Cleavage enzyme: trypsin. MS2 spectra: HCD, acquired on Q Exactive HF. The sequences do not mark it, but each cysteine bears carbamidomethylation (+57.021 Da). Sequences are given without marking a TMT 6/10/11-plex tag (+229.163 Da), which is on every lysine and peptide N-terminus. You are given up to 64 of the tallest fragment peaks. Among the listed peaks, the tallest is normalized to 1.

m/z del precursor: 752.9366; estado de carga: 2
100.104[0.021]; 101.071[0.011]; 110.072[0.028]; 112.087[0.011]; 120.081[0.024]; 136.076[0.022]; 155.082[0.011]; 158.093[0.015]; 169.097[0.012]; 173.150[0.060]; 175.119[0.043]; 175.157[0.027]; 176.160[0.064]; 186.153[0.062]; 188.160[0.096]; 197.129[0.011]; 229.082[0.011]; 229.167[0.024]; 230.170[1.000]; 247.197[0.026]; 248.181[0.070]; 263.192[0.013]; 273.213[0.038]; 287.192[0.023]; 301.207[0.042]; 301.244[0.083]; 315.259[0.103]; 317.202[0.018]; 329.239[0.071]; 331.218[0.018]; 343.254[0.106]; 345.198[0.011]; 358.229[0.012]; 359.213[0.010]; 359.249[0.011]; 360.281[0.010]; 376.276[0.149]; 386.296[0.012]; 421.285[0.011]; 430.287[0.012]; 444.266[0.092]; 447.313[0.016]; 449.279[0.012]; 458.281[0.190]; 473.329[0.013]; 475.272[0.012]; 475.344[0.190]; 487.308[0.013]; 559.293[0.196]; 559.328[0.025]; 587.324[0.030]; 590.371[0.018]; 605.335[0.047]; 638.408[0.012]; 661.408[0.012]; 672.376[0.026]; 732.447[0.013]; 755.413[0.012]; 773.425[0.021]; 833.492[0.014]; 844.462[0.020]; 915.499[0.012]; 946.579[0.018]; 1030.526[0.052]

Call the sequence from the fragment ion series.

The precursor at m/z 752.9366 with charge 2+ has a neutral mass of 1503.859 Da.

Start at 19.018 (water plus a proton) and follow the y series from the C-terminus:
y1 376.276: +357.258 = K(+229.16)
y2 475.344: +99.068 = V
y3 590.371: +115.027 = D
y4 661.408: +71.037 = A
y5 732.447: +71.039 = A
y6 833.492: +101.045 = T
y7 946.579: +113.087 = L/I
The whole peptide (MH+) lies 558.29 above the last y ion, matching a gap (residues unknown)

b fragments, read from the N-terminus, starting with one proton (1.007):
b1 329.239: +328.232 = V with the terminal +229.16
b2 444.266: +115.027 = D
b3 559.293: +115.027 = D
b4 672.376: +113.083 = L/I
b5 773.425: +101.049 = T
b6 844.462: +71.037 = A
b7 915.499: +71.037 = A
b8 1030.526: +115.027 = D
Last b ion to whole peptide (MH+, less water): 456.33 = tentatively K(+229.16) + V, order unknown

The peptide comes out as VDDITAADVK, calculated mass 1503.855 Da. Note that the steps do not separate L from I.

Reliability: 99%
Peak labels: y1 +K 376.276, y2 +V 475.344, y3 +D 590.371, y4 +A 661.408, y5 +A 732.447, y6 +T 833.492, y7 +I 946.579, b1 +V 329.239, b2 +D 444.266, b3 +D 559.293, b4 +I 672.376, b5 +T 773.425, b6 +A 844.462, b7 +A 915.499, b8 +D 1030.526, y1-17 359.249, b5-18 755.413, a1 301.244, intact tag 230.170